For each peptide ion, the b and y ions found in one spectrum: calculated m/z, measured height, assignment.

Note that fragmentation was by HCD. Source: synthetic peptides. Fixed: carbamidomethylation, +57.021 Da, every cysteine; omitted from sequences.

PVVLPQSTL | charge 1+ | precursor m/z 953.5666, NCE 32
197.128 (32%)[b2] 296.197 (73%)[b3]
320.182 (1%)[y3] 409.281 (16%)[b4]
448.240 (4%)[y4] 506.334 (4%)[b5]
545.293 (100%)[y5] 634.392 (3%)[b6]
658.377 (16%)[y6] 721.424 (3%)[b7]
822.472 (1%)[b8]

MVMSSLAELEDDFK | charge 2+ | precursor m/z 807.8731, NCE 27
147.113 (5%)[y1] 231.116 (92%)[b2]
294.181 (14%)[y2] 362.157 (19%)[b3]
409.208 (7%)[y3] 449.189 (9%)[b4]
524.235 (16%)[y4] 536.221 (5%)[b5]
627.298 (1%)[y11++] 649.305 (5%)[b6]
653.278 (22%)[y5] 692.819 (9%)[y12++]
720.342 (3%)[b7] 766.362 (33%)[y6]
849.384 (5%)[b8] 895.404 (46%)[y7]
962.469 (2%)[b9] 966.441 (100%)[y8]
1079.526 (38%)[y9] 1166.558 (44%)[y10]
1253.590 (65%)[y11] 1384.630 (68%)[y12]
1483.698 (3%)[y13]

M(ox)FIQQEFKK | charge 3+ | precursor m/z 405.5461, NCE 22
147.113 (12%)[y1] 211.642 (10%)[y3++]
275.208 (5%)[y2] 295.111 (12%)[b2]
340.192 (9%)[y5++] 404.222 (51%)[y6++]
408.195 (14%)[b3] 422.276 (30%)[y3]
460.764 (100%)[y7++] 534.298 (49%)[y8++]
536.254 (6%)[b4] 551.319 (19%)[y4]
664.312 (3%)[b5] 679.377 (10%)[y5]
807.436 (6%)[y6]

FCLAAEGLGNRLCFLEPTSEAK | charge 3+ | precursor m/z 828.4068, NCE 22
147.113 (1%)[y1] 218.150 (3%)[y2]
308.106 (59%)[b2] 421.190 (27%)[b3]
492.228 (15%)[b4] 535.272 (4%)[y5]
563.265 (7%)[b5] 591.279 (2%)[y10++]
595.293 (4%)[b11++] 632.325 (14%)[y6]
651.835 (5%)[b12++] 692.307 (9%)[b6]
725.872 (3%)[y12++] 731.850 (4%)[b13++]
749.329 (3%)[b7] 761.368 (6%)[y7]
782.893 (7%)[y13++] 805.384 (3%)[b14++]
811.404 (33%)[y14++] 861.926 (4%)[b15++]
862.413 (8%)[b8] 867.946 (8%)[y15++]
874.452 (5%)[y8] 896.457 (56%)[y16++]
919.434 (1%)[b9] 926.448 (4%)[b16++]
960.978 (45%)[y17++] 996.496 (68%)[y18++]
1021.520 (5%)[y9] 1032.015 (85%)[y19++]
1088.557 (100%)[y20++] 1168.572 (5%)[y21++]
1169.054 (5%)[b21++] 1181.551 (6%)[y10]
1294.635 (2%)[y11] 1302.662 (2%)[b12]

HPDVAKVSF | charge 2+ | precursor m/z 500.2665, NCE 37
166.086 (96%)[y1] 235.119 (94%)[b2]
253.118 (100%)[y2] 324.677 (2%)[b6++]
350.146 (10%)[b3] 352.187 (3%)[y3]
374.211 (12%)[b7++] 417.727 (11%)[b8++]
431.737 (13%)[y8++] 449.214 (25%)[b4]
480.282 (22%)[y4] 520.251 (53%)[b5]
551.319 (13%)[y5] 648.346 (25%)[b6]
650.387 (9%)[y6] 747.415 (6%)[b7]
765.414 (9%)[y7] 834.447 (3%)[b8]
862.467 (12%)[y8]

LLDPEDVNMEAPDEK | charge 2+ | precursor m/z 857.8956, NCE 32
147.113 (6%)[y1] 227.175 (36%)[b2]
276.155 (32%)[y2] 342.202 (29%)[b3]
391.182 (7%)[y3] 488.235 (100%)[y4]
559.272 (52%)[y5] 568.298 (2%)[b5]
683.325 (2%)[b6] 687.298 (62%)[y12++]
688.315 (25%)[y6] 744.812 (4%)[y13++]
782.393 (4%)[b7] 819.355 (21%)[y7]
933.398 (48%)[y8] 1027.476 (1%)[b9]
1032.467 (22%)[y9] 1147.494 (32%)[y10]
1276.536 (15%)[y11] 1373.589 (48%)[y12]
1488.616 (20%)[y13] 1601.700 (1%)[y14]

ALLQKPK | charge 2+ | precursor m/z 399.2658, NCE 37
147.113 (16%)[y1] 185.128 (42%)[b2]
244.166 (100%)[y2] 298.213 (2%)[b3]
307.205 (3%)[y5++] 363.747 (2%)[y6++]
372.261 (37%)[y3] 500.319 (19%)[y4]
613.403 (28%)[y5] 726.487 (2%)[y6]

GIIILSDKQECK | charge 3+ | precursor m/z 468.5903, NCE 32
147.113 (22%)[y1] 171.113 (30%)[b2]
284.197 (14%)[b3] 307.143 (26%)[y2]
346.673 (6%)[y5++] 404.187 (7%)[y6++]
436.186 (9%)[y3] 447.703 (42%)[y7++]
504.245 (100%)[y8++] 560.787 (61%)[y9++]
564.245 (14%)[y4] 617.329 (41%)[y10++]
692.340 (24%)[y5] 807.367 (19%)[y6]
894.399 (85%)[y7] 1007.483 (74%)[y8]
1120.567 (5%)[y9]